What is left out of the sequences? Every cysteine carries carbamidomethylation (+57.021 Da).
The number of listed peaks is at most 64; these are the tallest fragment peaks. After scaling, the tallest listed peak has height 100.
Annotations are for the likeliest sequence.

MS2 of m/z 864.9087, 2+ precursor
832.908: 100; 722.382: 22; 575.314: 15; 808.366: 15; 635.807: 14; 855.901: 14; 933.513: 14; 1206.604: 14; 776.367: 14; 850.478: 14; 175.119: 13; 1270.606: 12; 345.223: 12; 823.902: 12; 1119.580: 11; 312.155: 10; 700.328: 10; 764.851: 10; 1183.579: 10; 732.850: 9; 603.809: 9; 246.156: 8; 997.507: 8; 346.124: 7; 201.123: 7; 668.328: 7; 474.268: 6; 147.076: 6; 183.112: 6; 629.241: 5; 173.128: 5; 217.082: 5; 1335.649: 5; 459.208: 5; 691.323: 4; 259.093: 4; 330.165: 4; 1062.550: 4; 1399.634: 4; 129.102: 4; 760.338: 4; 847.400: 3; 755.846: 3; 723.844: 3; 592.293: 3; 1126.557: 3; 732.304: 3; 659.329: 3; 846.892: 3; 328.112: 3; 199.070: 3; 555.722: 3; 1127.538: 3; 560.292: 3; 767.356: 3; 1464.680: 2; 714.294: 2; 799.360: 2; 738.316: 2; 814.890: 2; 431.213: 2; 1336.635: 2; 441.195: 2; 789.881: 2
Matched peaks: p-CH4SO^2 (832.908) | y(6) (722.382) | y(5) (575.314) | y(14)^2 (808.366) | y(11)^2 (635.807) | p-H2O^2 (855.901) | y(8)-CH4SO (933.513) | y(11)-CH4SO (1206.604) | y(14)-CH4SO^2 (776.367) | y(7) (850.478) | y(1) (175.119) | y(11) (1270.606) | y(3) (345.223) | y(10)-CH4SO (1119.580) | b(3)-H2O (312.155) | y(12)^2 (700.328) | y(13)^2 (764.851) | y(10) (1183.579) | y(13)-CH4SO^2 (732.850) | y(11)-CH4SO^2 (603.809) | y(2) (246.156) | y(8) (997.507) | int SEE (346.124) | b(2) (201.123) | y(12)-CH4SO^2 (668.328) | y(4) (474.268) | b(2)-H2O (183.112) | a(2) (173.128) | int SE (217.082) | y(12)-CH4SO (1335.649) | b(4) (459.208) | y(12)-H2O^2 (691.323) | int EE (259.093) | b(3) (330.165) | y(9)-CH4SO (1062.550) | y(13)-H2O^2 (755.846) | y(10)^2 (592.293) | y(9) (1126.557) | b(7) (732.304) | int SEE-H2O (328.112) | int SE-H2O (199.070) | y(10)-CH4SO^2 (560.292) | b(7)-H2O (714.294) | y(14)-H2O^2 (799.360) | a(4) (431.213) | b(4)-H2O (441.195)
Hits:
* LSEESGEM[Oxidation]KFTEVAR [0.99]
Molecular formula: C72H117N19O28S | Theoretical neutral mass: 1727.8036 Da | Precursor error: -0.4 ppm | Share of listed intensity explained: 87% | Backbone bonds with an ion: 14 of 14 | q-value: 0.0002

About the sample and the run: Cleaved with trypsin. How were the ions fragmented? By HCD.